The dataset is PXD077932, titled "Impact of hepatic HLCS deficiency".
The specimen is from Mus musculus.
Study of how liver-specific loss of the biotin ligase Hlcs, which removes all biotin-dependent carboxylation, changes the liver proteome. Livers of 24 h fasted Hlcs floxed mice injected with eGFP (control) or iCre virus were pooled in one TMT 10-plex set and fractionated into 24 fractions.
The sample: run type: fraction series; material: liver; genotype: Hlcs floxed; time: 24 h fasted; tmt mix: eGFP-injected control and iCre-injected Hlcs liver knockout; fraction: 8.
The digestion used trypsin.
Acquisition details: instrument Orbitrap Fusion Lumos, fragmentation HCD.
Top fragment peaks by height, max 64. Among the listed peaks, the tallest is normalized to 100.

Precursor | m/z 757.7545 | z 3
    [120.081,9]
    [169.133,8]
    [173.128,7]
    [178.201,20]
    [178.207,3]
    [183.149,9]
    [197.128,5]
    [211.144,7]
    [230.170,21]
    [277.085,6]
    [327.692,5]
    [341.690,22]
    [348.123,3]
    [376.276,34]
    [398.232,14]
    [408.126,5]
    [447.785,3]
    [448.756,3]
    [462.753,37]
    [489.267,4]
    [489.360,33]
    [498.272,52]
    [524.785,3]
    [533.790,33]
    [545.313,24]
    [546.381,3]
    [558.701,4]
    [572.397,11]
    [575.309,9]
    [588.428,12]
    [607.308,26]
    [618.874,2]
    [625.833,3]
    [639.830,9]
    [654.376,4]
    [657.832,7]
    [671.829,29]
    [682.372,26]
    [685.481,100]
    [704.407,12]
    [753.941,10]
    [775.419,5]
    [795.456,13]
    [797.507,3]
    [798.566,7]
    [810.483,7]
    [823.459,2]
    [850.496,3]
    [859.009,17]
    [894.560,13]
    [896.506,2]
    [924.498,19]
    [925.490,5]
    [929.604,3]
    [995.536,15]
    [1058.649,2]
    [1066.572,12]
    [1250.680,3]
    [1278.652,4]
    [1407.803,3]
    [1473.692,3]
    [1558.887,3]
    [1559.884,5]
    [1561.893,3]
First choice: (tmt)-ISDHLEAAM(ox)EMIPVLK(tmt) [99%]
Modifications: a TMT 6/10/11-plex tag on the N-terminus, oxidation on M9 and a TMT 6/10/11-plex tag on K16
Theoretical neutral mass: 2270.2420 Da
Precursor error: -0.1 ppm
Explained intensity: 76%
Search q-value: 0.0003
From protein: Dimethylglycine dehydrogenase, mitochondrial (Dmgdh, Q9DBT9)
Residues: 338-353
Protein's organism: Mus musculus
Order not shown by the fragments: I1-D3
Fragment ions:
169.133,internal-PV-CO
183.149,internal-IP-CO
197.128,internal-PV
211.144,internal-IP
230.170,tag ion
277.085,internal-M(ox)E
341.690,b4(2+)
348.123,internal-AM(ox)E
376.276,y1
398.232,b5(2+)
408.126,internal-M(ox)EM
462.753,b6(2+)
489.267,b7-H2O(2+)
489.360,y2
498.272,b7(2+)
524.785,b8-H2O(2+)
533.790,b8(2+)
545.313,b3
588.428,y3
607.308,b9(2+)
654.376,a4
671.829,b10(2+)
682.372,b4
685.481,y4
795.456,b5
798.566,y5
896.506,a6
924.498,b6
929.604,y6
995.536,b7
1058.649,y7
1066.572,b8
1278.652,b10-CH4SO
1473.692,b11